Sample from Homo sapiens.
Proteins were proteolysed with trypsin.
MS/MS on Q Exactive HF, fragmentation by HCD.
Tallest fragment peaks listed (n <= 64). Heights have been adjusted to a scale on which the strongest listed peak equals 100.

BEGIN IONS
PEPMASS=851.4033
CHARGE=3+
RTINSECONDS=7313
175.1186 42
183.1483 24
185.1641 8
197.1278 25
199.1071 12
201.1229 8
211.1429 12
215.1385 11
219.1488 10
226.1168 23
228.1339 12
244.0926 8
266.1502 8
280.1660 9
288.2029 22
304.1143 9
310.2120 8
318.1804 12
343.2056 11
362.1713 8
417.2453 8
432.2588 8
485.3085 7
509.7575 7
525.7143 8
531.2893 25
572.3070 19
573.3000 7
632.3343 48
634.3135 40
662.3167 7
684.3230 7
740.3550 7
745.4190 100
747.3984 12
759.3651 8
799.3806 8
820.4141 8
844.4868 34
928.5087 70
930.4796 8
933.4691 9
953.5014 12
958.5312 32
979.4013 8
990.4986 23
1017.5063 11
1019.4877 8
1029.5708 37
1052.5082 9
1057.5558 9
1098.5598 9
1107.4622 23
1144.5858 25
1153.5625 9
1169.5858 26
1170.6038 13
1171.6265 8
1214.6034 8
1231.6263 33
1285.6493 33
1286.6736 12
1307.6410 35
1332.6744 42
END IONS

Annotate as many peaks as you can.
175.12 y1
197.13 int IT-H2O
215.14 int IT
228.13 b2
244.09 int NE
266.15 y4²⁺
288.20 y2
304.11 int TSD
417.25 y3
531.29 y4
632.33 y5
745.42 y6
844.49 y7
958.53 y8
1029.57 y9
1144.59 y10
1214.60 y11-NH3
1231.63 y11
1332.67 y12

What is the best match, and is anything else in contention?
LNEDM(ox)ACSVAGITSDANVLTNELR (near certain)

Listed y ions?
y1, y2, y3, y4, y5, y6, y7, y8, y9, y10, y11 and y12.